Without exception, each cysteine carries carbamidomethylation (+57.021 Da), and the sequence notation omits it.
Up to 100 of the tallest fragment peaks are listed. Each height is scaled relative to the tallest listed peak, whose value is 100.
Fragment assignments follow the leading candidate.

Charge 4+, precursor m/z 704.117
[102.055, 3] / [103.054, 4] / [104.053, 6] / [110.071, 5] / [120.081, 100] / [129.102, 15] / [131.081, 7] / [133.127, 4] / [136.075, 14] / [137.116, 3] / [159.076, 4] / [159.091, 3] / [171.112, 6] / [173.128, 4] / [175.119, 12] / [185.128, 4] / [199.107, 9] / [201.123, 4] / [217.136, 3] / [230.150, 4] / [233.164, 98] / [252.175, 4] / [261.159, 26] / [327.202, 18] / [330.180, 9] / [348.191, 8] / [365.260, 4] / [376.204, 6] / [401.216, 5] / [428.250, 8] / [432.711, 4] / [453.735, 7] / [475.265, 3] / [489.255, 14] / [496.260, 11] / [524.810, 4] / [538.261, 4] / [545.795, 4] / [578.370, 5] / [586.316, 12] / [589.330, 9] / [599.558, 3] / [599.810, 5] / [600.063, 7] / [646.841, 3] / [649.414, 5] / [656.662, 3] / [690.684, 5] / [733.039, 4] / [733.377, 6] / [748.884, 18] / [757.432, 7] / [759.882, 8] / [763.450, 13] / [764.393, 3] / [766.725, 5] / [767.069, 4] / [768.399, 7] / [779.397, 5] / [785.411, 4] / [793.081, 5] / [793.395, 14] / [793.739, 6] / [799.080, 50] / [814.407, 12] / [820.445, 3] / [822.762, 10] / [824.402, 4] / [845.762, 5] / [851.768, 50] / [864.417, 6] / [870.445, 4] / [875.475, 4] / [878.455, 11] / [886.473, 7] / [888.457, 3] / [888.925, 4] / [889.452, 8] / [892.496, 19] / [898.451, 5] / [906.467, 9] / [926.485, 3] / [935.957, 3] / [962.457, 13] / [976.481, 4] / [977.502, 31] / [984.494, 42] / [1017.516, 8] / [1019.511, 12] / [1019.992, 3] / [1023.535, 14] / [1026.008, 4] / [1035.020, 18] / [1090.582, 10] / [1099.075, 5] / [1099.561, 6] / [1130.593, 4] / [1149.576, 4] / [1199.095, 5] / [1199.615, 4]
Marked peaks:
  175.12 y1 +R
  475.27 y7^2
  524.81 y8^2 +V
  589.33 y9^2 +E
  646.84 y10^2 +D
  748.88 y12^2 +GF
  814.41 y13^2 +M
  878.46 y14^2 +K
  935.96 y15^2 +D
  984.49 y16^2 +P
  656.66 y16^3
  1035.02 y17^2 +T
  1099.08 y18^2 +K
  733.04 y18^3
  1149.58 y19^2 +T
  766.73 y19^3
  799.08 y20^3 +P
  822.76 y21^3 +A
  851.77 y22^3 +S
  889.45 y23^3 +I
  261.16 b2 +FI
  348.19 b3 +S
  1026.01 y17-18^2
  330.18 b3-18
  401.22 b4-18
  926.49 b9-17
  233.16 a2
  131.08 int. SA-28
  159.08 int. SA
  171.11 int. PT-28
  173.13 int. IS-28
  199.11 int. PT
  201.12 int. IS
  230.15 int. TK
  327.20 int. PTK
  428.25 int. PTKT
  102.06 imm. E
  104.05 imm. M
  120.08 imm. F
  733.38 y18^3+i
Peptide: FISAPTKTPDKMGFDEVFMINLRR
Match confidence: near certain, 99%
Other candidates: none in contention
Modified residues: none | Elemental formula: C127H201N33O35S2 | Monoisotopic mass: 2812.4404 Da | Source protein: Procollagen galactosyltransferase 1 (COLGALT1, Q8NBJ5) | Residues: 327-350 | Organism: Homo sapiens | Observed mass: 2812.439 Da | Residues the ladder does not order: G13-F14, F18-R23

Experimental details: The biological source of the sample is Homo sapiens. Proteolysis: trypsin. Fragmentation | HCD.